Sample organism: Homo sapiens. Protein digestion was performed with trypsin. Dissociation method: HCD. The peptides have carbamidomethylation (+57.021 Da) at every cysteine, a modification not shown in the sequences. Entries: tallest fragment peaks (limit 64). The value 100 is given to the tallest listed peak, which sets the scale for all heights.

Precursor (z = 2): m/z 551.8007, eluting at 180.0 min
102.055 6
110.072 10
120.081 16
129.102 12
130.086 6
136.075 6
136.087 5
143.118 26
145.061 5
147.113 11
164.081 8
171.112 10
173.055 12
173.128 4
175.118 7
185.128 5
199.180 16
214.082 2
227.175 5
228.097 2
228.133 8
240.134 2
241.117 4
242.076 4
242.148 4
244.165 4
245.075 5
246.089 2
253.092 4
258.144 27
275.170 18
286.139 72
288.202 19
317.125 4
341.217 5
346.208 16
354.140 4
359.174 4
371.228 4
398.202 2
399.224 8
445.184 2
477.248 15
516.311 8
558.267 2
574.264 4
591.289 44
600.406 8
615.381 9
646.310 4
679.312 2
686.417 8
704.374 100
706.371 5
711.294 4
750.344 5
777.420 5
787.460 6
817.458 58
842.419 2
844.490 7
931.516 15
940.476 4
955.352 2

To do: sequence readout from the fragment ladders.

The precursor's neutral mass is 1101.587 Da, given m/z 551.8007 and charge 2+.

Take water plus a proton (19.018) as the start and read the y series from the C-terminus:
y1 147.113: +128.095 = K
y? 275.170: +128.057 = possibly Q, or A + G (order not shown)
y? 346.208: +71.038 = A
y? 477.248: +131.040 = M
y? 591.289: +114.041 = N
y? 704.374: +113.085 = L/I
y? 817.458: +113.084 = L/I
Going from the last y ion to the whole peptide (MH+): 285.14 = possibly E + R, or V + W (order not shown)

From a start of one proton (1.007), the b ions read from the N-terminal end:
b2 173.055: +172.048 = possibly D + G (order not shown)
b3 286.139: +113.084 = L/I
b4 399.224: +113.085 = L/I

Combined: <172.048>LLLNMA<128.057>K. These steps give only the mass of each gap. L is written for L/I.

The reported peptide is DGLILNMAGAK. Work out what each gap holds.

172.048 Da is DG, whose residues add up to 172.048.
128.057 Da is GA, whose residues add up to 128.059.
The peptide's calculated mass is 1101.585 Da.

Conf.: near certain, 99%
Peak assignments:
129.102 → y1-H2O
130.086 → y1-NH3
143.118 → GL-CO internal
145.061 → a2
147.113 → y1
171.112 → GL internal
173.055 → b2
199.180 → LI-CO internal
227.175 → LI internal
228.133 → LN internal
246.089 → NM internal
258.144 → a3
275.170 → y3
286.139 → b3
317.125 → NMA internal
341.217 → ILN internal
346.208 → y4
359.174 → LNM internal
371.228 → a4
399.224 → b4
477.248 → y5
574.264 → y6-NH3
591.289 → y6
704.374 → y7
817.458 → y8